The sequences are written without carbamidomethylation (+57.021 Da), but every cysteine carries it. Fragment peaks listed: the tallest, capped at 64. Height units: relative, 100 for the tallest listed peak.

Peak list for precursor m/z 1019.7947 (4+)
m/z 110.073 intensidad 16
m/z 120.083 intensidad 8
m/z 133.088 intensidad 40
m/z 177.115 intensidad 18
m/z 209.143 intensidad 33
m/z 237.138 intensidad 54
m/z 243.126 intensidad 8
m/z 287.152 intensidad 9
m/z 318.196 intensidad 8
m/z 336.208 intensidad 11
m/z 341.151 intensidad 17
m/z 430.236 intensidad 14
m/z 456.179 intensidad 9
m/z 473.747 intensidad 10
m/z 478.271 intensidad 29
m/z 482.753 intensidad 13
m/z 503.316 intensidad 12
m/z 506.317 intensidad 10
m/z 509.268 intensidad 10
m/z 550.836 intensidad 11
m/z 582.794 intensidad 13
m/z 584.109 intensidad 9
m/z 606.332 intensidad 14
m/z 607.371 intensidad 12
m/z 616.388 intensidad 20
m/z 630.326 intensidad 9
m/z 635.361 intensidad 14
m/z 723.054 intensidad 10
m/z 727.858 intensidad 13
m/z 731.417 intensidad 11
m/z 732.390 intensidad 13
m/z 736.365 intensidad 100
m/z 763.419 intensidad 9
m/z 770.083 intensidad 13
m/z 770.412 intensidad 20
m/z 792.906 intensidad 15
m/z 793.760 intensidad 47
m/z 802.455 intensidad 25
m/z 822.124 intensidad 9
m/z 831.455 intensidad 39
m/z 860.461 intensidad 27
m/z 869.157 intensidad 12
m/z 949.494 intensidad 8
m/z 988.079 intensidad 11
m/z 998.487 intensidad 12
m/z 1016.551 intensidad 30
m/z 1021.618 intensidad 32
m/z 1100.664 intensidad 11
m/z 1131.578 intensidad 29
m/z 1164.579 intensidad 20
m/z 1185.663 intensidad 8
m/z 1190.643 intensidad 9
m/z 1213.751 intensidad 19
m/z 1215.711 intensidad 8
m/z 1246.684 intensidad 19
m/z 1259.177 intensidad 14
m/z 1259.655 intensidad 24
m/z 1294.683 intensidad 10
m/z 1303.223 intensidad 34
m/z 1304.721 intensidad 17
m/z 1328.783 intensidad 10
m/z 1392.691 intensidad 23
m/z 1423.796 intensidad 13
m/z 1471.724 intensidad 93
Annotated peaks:
736.365 y14^2+
1471.724 y14
237.138 b2
793.760 b23^3+
831.455 b24^3+
1303.223 b25^2+
209.143 a2
1016.551 y10
1131.578 y11
860.461 y8
1259.655 b13-H2O
1392.691 b14
770.412 b22^3+ iso1
616.388 y6
1164.579 b12
1246.684 b24^2+
341.151 int(PDQ)
110.073 immonium H
792.906 y15^2+
635.361 b6
430.236 b9-H2O^2+
727.858 y14-NH3^2+
482.753 b10^2+
770.083 b22^3+
732.390 b21^3+
582.794 b12^2+
869.157 b25^3+
731.417 y7
336.208 b3
509.268 b11-H2O^2+
473.747 b10-H2O^2+
506.317 b5
630.326 y12^2+
456.179 int(PDQN(deam))
763.419 b8
318.196 b3-H2O
ID: HVVGLEGANSAEIDPETKHPIIALLPDQN(deam)GVEDLGGTLR
Confidence: probable
Close rivals: none close
Chemical formula: C177H287N49O61; Bond coverage: 19 of 38; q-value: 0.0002; Species: Brochothrix thermosphacta; Observed mass: 4075.150 Da

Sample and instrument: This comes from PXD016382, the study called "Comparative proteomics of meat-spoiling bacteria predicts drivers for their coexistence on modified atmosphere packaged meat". The sample: material: bacterial cells; medium: meat simulation medium; time: exponential growth phase. Proteins were proteolysed with trypsin. Spectra were acquired by HCD fragmentation; the instrument was Q Exactive HF-X.